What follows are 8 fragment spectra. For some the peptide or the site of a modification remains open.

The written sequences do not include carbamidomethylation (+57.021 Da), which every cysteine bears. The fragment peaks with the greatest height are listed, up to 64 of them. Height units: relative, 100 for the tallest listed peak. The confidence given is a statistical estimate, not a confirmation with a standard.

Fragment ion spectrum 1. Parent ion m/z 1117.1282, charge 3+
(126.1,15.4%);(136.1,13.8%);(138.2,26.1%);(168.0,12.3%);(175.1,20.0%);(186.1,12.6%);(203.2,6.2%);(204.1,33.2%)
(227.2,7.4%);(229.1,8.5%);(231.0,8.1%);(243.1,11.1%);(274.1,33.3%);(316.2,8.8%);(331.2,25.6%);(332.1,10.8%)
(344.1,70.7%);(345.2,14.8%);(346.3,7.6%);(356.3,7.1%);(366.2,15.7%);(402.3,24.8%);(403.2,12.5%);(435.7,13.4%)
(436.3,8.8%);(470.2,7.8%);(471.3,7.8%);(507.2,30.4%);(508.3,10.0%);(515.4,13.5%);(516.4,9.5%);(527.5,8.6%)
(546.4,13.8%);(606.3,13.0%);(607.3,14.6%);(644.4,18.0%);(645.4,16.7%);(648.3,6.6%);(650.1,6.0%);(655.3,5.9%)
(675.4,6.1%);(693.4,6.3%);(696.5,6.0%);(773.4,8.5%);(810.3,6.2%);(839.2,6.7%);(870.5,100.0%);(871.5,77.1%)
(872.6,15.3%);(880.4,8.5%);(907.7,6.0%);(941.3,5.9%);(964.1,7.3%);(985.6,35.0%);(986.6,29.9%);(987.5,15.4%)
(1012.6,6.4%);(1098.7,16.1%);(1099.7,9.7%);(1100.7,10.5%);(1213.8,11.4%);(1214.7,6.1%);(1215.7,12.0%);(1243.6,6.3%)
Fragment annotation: y1 = 175.1, y2 = 274.1, y3 = 331.2, y4 = 402.3, y5 = 515.4, y6 = 644.4, y7 = 773.4, y8 = 870.5, y8++ = 435.7, y10 = 1098.7, y11 = 1213.8, y11++ = 607.3, b2 = 231.0, b3 = 344.1, b4 = 507.2, b5 = 606.3, b6 = 693.4, y17-H3PO4++ = 907.7, b6-H2O = 675.4, a2 = 203.2, a3 = 316.2, y9 or b18++ = 985.6, immonium Y = 136.1, b4 isotope = 508.3, y10 isotope = 1099.7, y11 isotope = 1214.7
Top hit: DDIYVSDVEDDGDDTSLDS[+79.9663]DLDPEELAGVR (0.40); else DDIYVSDVEDDGDDTS[+79.9663]LDSDLDPEELAGVR (0.35); else DDIYVSDVEDDGDDT[+79.9663]SLDSDLDPEELAGVR (0.15); else DDIYVS[+79.9663]DVEDDGDDTSLDSDLDPEELAGVR (0.05)
Taxon: Homo sapiens

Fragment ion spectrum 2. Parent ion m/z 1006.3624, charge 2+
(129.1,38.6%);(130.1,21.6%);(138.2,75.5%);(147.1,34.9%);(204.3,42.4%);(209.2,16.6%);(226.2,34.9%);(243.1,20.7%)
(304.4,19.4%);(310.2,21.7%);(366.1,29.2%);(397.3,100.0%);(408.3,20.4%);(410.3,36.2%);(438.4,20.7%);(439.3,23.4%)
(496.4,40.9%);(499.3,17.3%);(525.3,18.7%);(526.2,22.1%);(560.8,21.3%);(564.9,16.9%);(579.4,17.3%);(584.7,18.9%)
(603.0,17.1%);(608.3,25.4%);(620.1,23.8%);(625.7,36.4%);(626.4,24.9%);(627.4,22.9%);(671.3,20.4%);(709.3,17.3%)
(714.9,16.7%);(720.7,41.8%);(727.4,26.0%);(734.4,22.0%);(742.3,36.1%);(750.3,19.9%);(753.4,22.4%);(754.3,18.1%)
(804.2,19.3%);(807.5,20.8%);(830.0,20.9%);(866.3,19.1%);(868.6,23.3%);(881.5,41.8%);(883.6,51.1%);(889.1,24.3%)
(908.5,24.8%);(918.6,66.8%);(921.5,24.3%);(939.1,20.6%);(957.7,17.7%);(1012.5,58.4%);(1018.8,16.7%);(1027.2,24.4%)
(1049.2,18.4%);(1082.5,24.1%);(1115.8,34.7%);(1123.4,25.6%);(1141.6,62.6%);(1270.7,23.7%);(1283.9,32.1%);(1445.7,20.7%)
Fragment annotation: y1 = 147.1, y2 = 310.2, y3 = 397.3, y4 = 496.4, y7 = 883.6, y8 = 1012.5, y9 = 1141.6, y10 = 1270.7, b4 = 526.2, b6 = 742.3, y1-H2O = 129.1, b2-H2O = 226.2, precursor-H3PO4++ = 957.7
Top hit: ENS[+79.9663]DDTEEEEEEVSYK (0.95); else ENSDDT[+79.9663]EEEEEEVSYK (0.05)
Explained intensity: 30%
Taxon: Homo sapiens
Stretches of unproven order: E1-D4, D5-T6

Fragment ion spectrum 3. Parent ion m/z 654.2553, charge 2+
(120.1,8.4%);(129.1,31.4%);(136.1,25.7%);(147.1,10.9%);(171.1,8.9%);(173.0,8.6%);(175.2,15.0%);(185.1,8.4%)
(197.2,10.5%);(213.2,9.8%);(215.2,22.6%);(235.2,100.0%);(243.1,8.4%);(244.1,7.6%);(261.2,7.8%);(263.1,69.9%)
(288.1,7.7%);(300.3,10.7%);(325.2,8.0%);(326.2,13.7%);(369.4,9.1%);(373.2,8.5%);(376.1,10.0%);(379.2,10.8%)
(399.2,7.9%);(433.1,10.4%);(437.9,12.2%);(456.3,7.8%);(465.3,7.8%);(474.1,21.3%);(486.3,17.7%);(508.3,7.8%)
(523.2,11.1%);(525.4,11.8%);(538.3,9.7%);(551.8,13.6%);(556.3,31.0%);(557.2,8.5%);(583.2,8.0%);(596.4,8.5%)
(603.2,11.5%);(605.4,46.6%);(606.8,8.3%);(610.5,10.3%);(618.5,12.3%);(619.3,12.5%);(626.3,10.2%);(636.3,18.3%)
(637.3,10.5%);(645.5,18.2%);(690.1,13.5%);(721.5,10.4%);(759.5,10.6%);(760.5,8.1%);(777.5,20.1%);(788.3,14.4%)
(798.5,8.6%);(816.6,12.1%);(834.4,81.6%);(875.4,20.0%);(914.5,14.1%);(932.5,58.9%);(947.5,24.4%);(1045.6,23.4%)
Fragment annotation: y1 = 147.1, y6 = 788.3, y7 = 875.4, y8 = 932.5, y9 = 1045.6, y9++ = 523.2, b2 = 263.1, b3 = 376.1, b4 = 433.1, y1-H2O = 129.1, y5-H3PO4 = 603.2, y7-H3PO4 = 777.5, y8-H3PO4 = 834.4, y9-H3PO4 = 947.5, a2 = 235.2, precursor-H3PO4++ = 605.4, precursor-H2O++ = 645.5, immonium F = 120.1
Top hit: DFLGSSEES[+79.9663]EK (0.95)
Explained intensity: 52%
Taxon: Homo sapiens
Stretches of unproven order: D1-F2, S6-E10

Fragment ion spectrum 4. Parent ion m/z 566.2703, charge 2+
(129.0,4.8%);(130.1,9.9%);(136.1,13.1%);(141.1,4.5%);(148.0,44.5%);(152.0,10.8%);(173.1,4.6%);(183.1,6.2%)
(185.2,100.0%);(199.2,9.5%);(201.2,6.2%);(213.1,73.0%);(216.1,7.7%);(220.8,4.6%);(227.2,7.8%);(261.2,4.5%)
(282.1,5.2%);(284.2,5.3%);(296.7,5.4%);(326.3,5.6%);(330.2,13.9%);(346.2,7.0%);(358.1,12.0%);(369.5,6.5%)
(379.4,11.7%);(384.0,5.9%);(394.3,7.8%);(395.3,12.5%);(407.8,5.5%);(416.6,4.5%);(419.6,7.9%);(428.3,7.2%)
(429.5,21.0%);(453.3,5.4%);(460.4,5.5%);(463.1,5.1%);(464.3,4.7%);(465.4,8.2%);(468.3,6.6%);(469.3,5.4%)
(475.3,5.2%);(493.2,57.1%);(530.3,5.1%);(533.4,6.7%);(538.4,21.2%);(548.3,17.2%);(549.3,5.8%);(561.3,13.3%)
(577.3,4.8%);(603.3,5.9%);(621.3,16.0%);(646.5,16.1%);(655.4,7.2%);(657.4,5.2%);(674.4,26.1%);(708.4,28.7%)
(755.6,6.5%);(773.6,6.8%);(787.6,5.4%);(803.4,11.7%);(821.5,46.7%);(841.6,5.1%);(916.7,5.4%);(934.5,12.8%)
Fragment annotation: y1 = 148.0, y2 = 261.2, b2 = 213.1, b3 = 326.3, b4 = 493.2, b5 = 621.3, y1-H2O = 130.1, y3-H2O = 330.2, y6-H3PO4 = 708.4, y7-H3PO4 = 821.5, y8-H3PO4 = 934.5, b4-H3PO4 = 395.3, b4-H2O = 475.3, b5-H2O = 603.3, b7-H3PO4 = 773.6, a2 = 185.2, immonium Y = 136.1
Top hit: VLLS[+79.9663]QYSLE (0.55); else VLLSQYS[+79.9663]LE (0.40)
Taxon: Homo sapiens

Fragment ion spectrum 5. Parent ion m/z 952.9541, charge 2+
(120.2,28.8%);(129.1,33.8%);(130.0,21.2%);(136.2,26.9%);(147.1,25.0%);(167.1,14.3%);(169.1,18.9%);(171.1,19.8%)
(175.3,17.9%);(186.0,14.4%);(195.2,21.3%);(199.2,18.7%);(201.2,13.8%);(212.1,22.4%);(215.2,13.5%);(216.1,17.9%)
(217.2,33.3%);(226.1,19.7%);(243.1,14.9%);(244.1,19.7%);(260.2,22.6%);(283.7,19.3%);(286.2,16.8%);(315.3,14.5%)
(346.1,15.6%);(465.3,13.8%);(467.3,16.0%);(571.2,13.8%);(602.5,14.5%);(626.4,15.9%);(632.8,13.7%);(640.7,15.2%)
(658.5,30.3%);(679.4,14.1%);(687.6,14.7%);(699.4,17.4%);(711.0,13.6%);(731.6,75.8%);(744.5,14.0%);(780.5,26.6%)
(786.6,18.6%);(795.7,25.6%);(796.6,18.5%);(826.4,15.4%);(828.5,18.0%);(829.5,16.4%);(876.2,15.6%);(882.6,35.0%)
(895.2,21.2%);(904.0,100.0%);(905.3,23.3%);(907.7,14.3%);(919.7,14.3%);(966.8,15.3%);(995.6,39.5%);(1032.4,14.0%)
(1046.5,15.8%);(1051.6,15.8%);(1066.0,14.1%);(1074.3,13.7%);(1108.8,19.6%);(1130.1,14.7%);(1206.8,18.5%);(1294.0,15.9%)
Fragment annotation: y1 = 147.1, y2 = 260.2, y10 = 1206.8, y14++ = 780.5, b2 = 217.2, b3 = 346.1, b6 = 571.2, b7 = 699.4, y1-H2O = 129.1, y2-NH3 = 243.1, y6-H3PO4 = 658.5, y8-H3PO4 = 882.6, y9-H3PO4 = 995.6, y10-H3PO4 = 1108.8, y14-H3PO4++ = 731.6, b2-H2O = 199.2, precursor-H3PO4++ = 904.0
Top hit: SEEPAGQILSHLSS[+79.9663]ELK (0.55); else SEEPAGQILSHLS[+79.9663]SELK (0.40)
Taxon: Homo sapiens

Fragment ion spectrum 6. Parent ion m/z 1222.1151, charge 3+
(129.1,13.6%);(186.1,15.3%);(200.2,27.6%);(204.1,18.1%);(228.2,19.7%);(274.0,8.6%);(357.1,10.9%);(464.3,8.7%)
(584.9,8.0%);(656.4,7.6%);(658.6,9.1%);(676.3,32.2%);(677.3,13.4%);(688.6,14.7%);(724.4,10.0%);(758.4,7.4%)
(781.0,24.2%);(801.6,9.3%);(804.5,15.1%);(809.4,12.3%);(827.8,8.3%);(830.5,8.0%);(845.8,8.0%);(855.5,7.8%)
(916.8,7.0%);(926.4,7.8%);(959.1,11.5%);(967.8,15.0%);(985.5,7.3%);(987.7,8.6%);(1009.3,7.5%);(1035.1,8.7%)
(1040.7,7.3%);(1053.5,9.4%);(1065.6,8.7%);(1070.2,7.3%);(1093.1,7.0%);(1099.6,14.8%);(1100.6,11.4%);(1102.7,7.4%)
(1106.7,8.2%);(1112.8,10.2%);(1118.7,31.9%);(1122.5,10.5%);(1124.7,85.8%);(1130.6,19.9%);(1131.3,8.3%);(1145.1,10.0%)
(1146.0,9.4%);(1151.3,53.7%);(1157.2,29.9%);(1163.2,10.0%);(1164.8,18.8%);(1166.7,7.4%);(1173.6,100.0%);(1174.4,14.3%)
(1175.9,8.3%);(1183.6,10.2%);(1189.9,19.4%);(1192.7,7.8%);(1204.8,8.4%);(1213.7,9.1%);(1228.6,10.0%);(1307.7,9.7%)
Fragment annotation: y2 = 204.1, y4 = 464.3, y6 = 676.3, y7 = 804.5, y13++ = 801.6, b2 = 228.2, b3 = 357.1, b7 = 758.4, b8 = 855.5, b10 = 1099.6, b30+++ = 1173.6, y1-H2O = 129.1, y2-H2O = 186.1, y12-H3PO4++ = 688.6, y15-H3PO4++ = 845.8, b20-H3PO4++ = 1131.3, a2 = 200.2, y14-H3PO4++ or b20-H2O+++ = 781.0, b11 or b21-H2O++ = 1228.6, y6 isotope = 677.3, b10 isotope = 1100.6
Top hit: NLESEGKPEDEGS[+79.9663]T[+79.9663]EDEGKS[+79.9663]DEEEKPDMEGK (0.95)
Explained intensity: 40%
Taxon: Homo sapiens
Stretches of unproven order: N1-L2, S4-K7, E9-D10, E11-G18, K19-E24, P26-D27, M28-E29

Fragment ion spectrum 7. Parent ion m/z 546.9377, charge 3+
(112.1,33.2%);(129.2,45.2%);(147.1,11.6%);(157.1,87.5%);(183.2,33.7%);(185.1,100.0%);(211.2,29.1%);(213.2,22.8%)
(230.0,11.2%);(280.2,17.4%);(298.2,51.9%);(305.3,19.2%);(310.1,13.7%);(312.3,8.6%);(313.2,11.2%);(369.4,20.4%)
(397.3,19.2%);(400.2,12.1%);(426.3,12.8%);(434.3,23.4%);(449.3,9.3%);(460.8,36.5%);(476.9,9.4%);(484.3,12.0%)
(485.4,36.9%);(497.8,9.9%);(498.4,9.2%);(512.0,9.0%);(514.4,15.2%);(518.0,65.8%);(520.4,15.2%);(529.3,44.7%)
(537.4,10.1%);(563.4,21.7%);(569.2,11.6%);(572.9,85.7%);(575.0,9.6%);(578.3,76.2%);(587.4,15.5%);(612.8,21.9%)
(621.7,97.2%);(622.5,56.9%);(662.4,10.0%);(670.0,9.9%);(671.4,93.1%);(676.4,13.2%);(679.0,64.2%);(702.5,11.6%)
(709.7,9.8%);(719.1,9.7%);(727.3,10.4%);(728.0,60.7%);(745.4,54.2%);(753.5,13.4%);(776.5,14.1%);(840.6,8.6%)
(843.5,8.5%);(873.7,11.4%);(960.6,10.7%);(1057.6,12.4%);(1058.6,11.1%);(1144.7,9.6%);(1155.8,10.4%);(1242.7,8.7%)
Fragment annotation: y1 = 147.1, y3 = 305.3, y4 = 434.3, y6 = 676.4, y7 = 843.5, y10++ = 578.3, y11 = 1242.7, y11++ = 621.7, y12++ = 671.4, y13++ = 728.0, y14++ = 776.5, y14+++ = 518.0, b2 = 185.1, b3 = 298.2, b4 = 397.3, b5 = 484.3, y1-H2O = 129.2, y10-H3PO4 = 1057.6, y11-H3PO4 = 1144.7, y11-H3PO4++ = 572.9, y11-H2O++ = 612.8, y12-H2O++ = 662.4, y13-H3PO4++ = 679.0, y13-H2O++ = 719.1, b3-H2O = 280.2, a2 = 157.1, y10-H3PO4++ or y9++ = 529.3, y5 or b6-H2O = 563.4, precursor-H3PO4+++ = 514.4
Top hit: SPLVSPSKS[+79.9663]LEEGTK (0.85); else SPLVSPS[+79.9663]KSLEEGTK (0.10)
Explained intensity: 65%
Taxon: Homo sapiens
Stretches of unproven order: P6-K8, L10-E11, G13-T14

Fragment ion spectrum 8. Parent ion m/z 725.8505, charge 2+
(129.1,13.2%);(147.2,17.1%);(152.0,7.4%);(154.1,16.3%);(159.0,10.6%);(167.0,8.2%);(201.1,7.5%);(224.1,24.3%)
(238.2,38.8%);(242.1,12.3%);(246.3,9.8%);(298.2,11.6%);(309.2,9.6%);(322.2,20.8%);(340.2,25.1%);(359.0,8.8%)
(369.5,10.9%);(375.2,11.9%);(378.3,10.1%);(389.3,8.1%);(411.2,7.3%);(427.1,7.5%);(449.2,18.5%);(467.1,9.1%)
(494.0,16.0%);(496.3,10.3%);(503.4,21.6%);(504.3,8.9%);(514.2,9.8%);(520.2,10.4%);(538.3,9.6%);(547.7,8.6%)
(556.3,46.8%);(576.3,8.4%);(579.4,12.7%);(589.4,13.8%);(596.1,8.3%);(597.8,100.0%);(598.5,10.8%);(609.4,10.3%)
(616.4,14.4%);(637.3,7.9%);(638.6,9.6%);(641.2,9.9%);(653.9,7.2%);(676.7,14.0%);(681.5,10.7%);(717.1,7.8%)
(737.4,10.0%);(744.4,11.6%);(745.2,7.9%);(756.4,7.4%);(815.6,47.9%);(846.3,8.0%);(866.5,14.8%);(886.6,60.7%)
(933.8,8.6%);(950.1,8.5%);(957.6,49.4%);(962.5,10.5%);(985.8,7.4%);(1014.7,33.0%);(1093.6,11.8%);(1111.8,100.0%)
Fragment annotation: y1 = 147.2, y2 = 246.3, y3 = 375.2, y4 = 503.4, y5 = 616.4, y6 = 744.4, y7 = 815.6, y8 = 886.6, y9 = 957.6, y10 = 1014.7, y11 = 1111.8, y11++ = 556.3, b2 = 159.0, b3 = 340.2, y1-H2O = 129.1, y12-H3PO4++ = 597.8, b3-H3PO4 = 242.1, b7-H3PO4 = 538.3, b8-H3PO4 = 609.4, b9-H3PO4 = 737.4, precursor-H2O++ = 717.1, y4 isotope = 504.3
Top hit: AST[+79.9663]PGAAAQIQEVK (0.95)
Explained intensity: 57%
Taxon: Homo sapiens
Stretches of unproven order: A1-S2

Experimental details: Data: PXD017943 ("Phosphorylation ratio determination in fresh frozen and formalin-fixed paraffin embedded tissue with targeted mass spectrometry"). The sample material stems from Homo sapiens. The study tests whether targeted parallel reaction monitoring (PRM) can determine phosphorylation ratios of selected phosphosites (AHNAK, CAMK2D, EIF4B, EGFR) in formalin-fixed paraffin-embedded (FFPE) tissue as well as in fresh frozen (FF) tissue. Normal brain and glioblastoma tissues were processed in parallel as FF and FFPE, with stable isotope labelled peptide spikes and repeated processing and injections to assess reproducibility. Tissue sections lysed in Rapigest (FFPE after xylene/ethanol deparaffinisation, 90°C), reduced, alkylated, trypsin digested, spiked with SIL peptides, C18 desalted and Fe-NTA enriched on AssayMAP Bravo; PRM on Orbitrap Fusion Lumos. What were the spectra measured on? Orbitrap Fusion Lumos. Fragments were measured at unit resolution, so match them within 0.5 m/z.